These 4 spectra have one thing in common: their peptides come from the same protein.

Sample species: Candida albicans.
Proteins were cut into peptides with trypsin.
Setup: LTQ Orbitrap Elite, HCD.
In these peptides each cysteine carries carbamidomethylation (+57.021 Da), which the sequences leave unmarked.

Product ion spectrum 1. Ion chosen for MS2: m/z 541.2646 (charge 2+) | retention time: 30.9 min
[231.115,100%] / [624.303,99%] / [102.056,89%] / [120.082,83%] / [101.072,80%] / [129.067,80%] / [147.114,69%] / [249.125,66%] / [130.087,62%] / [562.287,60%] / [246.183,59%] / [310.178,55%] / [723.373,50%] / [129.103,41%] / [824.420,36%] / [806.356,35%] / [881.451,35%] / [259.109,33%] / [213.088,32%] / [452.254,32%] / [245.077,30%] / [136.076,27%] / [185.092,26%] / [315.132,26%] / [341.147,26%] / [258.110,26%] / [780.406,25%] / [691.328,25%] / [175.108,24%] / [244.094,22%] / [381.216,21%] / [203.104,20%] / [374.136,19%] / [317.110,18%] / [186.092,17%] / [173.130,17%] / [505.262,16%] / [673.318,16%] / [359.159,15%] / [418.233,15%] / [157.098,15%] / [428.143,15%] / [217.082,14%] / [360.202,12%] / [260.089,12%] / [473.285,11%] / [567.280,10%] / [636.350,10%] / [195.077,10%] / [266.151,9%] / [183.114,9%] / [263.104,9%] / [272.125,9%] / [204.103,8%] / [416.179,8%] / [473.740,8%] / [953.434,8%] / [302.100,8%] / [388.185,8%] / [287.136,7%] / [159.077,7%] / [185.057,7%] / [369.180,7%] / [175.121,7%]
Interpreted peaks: 147.114 = y1 +K, 310.178 = y2 +Y, 381.216 = y3 +A, 452.254 = y4 +A, 567.280 = y5 +D, 624.303 = y6 +G, 723.373 = y7 +V, 824.420 = y8 +T, 129.067 = b2 +GA, 258.110 = b3 +E, 359.159 = b4 +T, 129.103 = y1-H2O, 130.087 = y1-NH3, 341.147 = b4-H2O, 101.072 = a2, 244.094 = internal-GDA, 272.125 = internal-VGD, 315.132 = internal-GDAA, 102.056 = immonium E, 136.076 = immonium Y
Match: GAETVGDAAYK
Chance of being right: 0.99
Lower-ranked matches: none

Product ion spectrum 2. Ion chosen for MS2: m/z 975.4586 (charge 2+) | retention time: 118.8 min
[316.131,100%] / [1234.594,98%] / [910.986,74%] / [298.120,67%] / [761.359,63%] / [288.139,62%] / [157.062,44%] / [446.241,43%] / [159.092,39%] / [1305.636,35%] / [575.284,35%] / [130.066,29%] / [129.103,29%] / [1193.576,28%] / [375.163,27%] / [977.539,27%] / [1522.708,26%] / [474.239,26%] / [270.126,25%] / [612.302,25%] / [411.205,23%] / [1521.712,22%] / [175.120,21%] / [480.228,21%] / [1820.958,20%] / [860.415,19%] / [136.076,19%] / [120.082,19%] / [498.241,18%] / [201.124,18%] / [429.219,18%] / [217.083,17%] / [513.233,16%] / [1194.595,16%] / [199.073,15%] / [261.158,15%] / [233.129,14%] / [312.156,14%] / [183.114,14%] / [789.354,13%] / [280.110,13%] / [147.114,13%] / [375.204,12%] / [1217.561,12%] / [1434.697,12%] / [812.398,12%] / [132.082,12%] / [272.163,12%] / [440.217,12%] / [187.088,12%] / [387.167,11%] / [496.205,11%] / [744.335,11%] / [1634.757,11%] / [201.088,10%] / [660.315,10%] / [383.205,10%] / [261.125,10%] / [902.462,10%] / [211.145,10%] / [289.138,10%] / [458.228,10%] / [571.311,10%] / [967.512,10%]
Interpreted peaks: 147.114 = y1 +K, 261.158 = y2 +N, 375.204 = y3 +N, 446.241 = y4 +A, 575.284 = y5 +E, 761.359 = y6 +W, 1234.594 = y10, 1305.636 = y11 +A, 1434.697 = y12 +E, 1521.712 = y13 +S, 316.131 = b2 +EW, 429.219 = b3 +L, 129.103 = y1-H2O, 744.335 = y6-NH3, 1217.561 = y10-NH3, 298.120 = b2-H2O, 411.205 = b3-H2O, 498.241 = b4-H2O, 288.139 = a2, 183.114 = internal-LS-H2O, 199.073 = internal-SE-H2O, 201.088 = internal-EA, 201.124 = internal-LS, 217.083 = internal-SE, 233.129 = internal-PY-CO, 261.125 = internal-PY, 387.167 = internal-WEA, 474.239 = internal-PYNV, 136.076 = immonium Y, 159.092 = immonium W, 1522.708 = y13 13C
Match: EWLSEAPYNVWEANNK
Chance of being right: 0.99
Lower-ranked matches: none

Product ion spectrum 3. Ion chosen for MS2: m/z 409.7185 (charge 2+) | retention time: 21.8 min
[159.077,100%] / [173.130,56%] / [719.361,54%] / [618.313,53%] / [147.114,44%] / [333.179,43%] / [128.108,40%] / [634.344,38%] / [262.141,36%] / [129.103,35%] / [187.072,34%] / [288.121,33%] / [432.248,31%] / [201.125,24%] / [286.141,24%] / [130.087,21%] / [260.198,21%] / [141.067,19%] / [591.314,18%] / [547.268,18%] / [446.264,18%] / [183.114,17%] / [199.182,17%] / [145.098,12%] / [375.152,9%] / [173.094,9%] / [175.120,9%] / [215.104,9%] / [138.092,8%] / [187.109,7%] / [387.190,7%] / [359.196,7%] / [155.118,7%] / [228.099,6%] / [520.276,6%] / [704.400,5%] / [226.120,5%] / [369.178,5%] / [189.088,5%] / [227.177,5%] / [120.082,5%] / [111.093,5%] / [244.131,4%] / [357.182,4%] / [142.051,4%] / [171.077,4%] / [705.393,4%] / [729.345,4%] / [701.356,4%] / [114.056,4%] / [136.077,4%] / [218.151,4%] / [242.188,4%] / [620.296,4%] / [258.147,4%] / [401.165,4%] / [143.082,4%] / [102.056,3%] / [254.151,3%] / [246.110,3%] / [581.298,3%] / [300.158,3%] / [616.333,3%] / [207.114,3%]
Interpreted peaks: 147.114 = y1 +K, 262.141 = y2 +D, 333.179 = y3 +A, 432.248 = y4 +V, 618.313 = y6 +AD, 719.361 = y7 +T, 201.125 = b2 +VT, 387.190 = b4 +AD, 129.103 = y1-H2O, 130.087 = y1-NH3, 244.131 = y2-H2O, 701.356 = y7-H2O, 183.114 = b2-H2O, 254.151 = b3-H2O, 369.178 = b4-H2O, 173.130 = a2, 359.196 = a4, 145.098 = internal-TA-CO, 159.077 = internal-AD-CO, 173.094 = internal-TA, 187.072 = internal-AD, 187.109 = internal-DV-CO, 215.104 = internal-DV, 286.141 = internal-ADV, 288.121 = internal-TAD, 357.182 = internal-ADVA
Match: VTADVADK
Chance of being right: 0.99
Lower-ranked matches: none

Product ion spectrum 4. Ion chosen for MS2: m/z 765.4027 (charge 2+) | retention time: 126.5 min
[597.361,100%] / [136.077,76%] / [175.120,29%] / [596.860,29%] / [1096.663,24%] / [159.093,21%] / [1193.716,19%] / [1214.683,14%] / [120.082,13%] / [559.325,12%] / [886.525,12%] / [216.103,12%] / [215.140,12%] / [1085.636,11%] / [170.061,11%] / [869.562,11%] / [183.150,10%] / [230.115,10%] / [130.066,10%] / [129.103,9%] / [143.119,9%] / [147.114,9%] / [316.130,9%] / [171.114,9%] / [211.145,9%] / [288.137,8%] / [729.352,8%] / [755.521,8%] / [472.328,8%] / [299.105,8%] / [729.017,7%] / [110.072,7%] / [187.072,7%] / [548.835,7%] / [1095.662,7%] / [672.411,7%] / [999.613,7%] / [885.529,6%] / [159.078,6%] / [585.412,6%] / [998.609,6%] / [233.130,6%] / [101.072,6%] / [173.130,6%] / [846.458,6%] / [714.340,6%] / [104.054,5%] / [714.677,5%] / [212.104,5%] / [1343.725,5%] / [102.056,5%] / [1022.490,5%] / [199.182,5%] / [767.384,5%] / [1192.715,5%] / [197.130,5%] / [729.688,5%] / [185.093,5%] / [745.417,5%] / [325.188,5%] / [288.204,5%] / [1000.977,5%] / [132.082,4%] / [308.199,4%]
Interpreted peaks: 175.120 = y1 +R, 288.204 = y2 +I, 472.328 = y4 +AL, 585.412 = y5 +I, 755.521 = y7 +GL, 869.562 = y8 +N, 998.609 = y9 +E, 1085.636 = y10 +S, 1214.683 = y11 +E, 1343.725 = y12 +E, 316.130 = b2 +WE, 288.137 = a2, 102.056 = immonium E, 159.093 = immonium W, 999.613 = y9 13C
Match: WEESENGLIALIR
Chance of being right: 0.99
Lower-ranked matches: none

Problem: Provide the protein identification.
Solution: Mitochondrial import inner membrane translocase subunit TIM44 (TIM44, Q5A7M2).

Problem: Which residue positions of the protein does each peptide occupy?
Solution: GAETVGDAAYK (102-112), VTADVADK (128-135), WEESENGLIALIR (236-248), EWLSEAPYNVWEANNK (308-323).

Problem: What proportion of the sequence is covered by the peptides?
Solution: The covered part amounts to 48 of 424 residues (11%).